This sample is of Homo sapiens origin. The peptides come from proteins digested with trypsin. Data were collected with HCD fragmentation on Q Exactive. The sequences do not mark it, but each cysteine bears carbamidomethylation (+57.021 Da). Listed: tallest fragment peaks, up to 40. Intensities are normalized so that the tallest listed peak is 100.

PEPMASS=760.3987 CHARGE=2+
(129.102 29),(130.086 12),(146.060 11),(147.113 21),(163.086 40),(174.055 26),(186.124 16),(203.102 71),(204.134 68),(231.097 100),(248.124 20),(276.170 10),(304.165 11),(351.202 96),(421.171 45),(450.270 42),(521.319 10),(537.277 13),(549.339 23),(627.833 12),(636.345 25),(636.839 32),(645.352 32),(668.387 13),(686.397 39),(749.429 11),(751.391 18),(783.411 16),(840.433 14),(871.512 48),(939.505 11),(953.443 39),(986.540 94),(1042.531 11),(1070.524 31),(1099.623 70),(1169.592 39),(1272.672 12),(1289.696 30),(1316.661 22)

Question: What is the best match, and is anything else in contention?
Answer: TEW[Trp->Kynurenin]LDGKHVVFGK (highly likely)

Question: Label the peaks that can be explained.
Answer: 147.113 (y1), 204.134 (y2), 351.202 (y3), 450.270 (y4), 549.339 (y5), 686.397 (y6), 871.512 (y8), 986.540 (y9), 1099.623 (y10), 1289.696 (y11), 645.352 (y11++), 231.097 (b2), 421.171 (b3), 1070.524 (b9), 1169.592 (b10), 1316.661 (b11), 129.102 (y1-H2O), 130.086 (y1-NH3), 186.124 (y2-H2O), 1272.672 (y11-NH3), 636.345 (y11-H2O++), 636.839 (y11-NH3++), 953.443 (b8-H2O), 203.102 (a2), 1042.531 (a9), 751.391 (parent-H2O++), 276.170 (int W[Trp->Kynurenin]L-CO), 304.165 (int W[Trp->Kynurenin]L)